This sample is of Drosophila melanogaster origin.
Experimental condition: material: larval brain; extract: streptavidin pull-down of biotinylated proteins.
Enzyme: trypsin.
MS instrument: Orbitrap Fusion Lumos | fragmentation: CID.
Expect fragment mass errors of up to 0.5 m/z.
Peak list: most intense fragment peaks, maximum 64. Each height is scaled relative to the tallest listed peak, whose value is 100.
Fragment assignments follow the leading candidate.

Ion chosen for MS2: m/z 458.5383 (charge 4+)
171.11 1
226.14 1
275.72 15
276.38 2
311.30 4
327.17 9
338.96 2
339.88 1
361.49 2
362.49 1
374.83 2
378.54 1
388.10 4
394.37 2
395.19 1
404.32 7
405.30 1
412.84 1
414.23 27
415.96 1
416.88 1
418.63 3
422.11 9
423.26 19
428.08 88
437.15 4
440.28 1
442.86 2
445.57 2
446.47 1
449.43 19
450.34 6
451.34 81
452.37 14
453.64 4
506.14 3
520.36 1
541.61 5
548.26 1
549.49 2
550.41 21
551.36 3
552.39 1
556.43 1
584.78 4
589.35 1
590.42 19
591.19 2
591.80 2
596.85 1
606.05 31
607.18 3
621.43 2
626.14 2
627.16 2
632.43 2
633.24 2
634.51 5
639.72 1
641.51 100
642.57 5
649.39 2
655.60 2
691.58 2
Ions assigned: {"451.34": "y1", "550.41": "y2", "275.72": "y2++", "621.43": "y3", "311.30": "y3++", "541.61": "b7++", "606.05": "b8++", "641.51": "b9++", "428.08": "b9+++", "452.37": "y1 isotope", "551.36": "y2 isotope"}
Suggested sequence: AVHILDK(tmtpro)EAVK(tmtpro)
Estimated confidence: very strong
Other candidates: -
Calculated mass: 1830.1224 Da; Precursor mass error: +0.9 ppm; Backbone bonds with an ion: 4 of 10; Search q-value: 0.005